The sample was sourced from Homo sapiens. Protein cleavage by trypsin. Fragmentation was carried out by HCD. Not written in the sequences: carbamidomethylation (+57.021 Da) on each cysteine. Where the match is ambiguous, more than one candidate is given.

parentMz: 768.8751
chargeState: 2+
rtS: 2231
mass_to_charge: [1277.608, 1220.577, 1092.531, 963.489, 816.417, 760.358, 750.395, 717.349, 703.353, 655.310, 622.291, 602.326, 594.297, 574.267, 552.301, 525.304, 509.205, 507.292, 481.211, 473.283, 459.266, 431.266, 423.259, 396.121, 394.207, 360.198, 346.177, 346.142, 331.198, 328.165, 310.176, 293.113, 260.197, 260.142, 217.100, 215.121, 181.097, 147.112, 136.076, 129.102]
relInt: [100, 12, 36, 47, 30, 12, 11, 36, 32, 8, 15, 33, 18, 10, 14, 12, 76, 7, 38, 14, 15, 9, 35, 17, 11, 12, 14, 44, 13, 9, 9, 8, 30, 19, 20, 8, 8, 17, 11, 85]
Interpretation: MKGQEFVDEIQGR, probability 99%
Mods: none
Elemental formula: C65H105N19O22S
Error: -3.0 ppm
Bond coverage: 10 of 12
From protein: Baculoviral IAP repeat-containing protein 2 (BIRC2, Q13490)
Position in protein: 339-351
Species: Homo sapiens
Order not fixed by the main ion series: Q11-R13
Fragment annotation: b2 at 260.142, y3 at 360.198, y4 at 473.283, b5 at 574.267, y5 at 602.326, y12++ at 703.353, y6 at 717.349, precursor-NH3++ at 760.358, y7 at 816.417, y8 at 963.489, y9 at 1092.531, y10 at 1220.577, y11 at 1277.608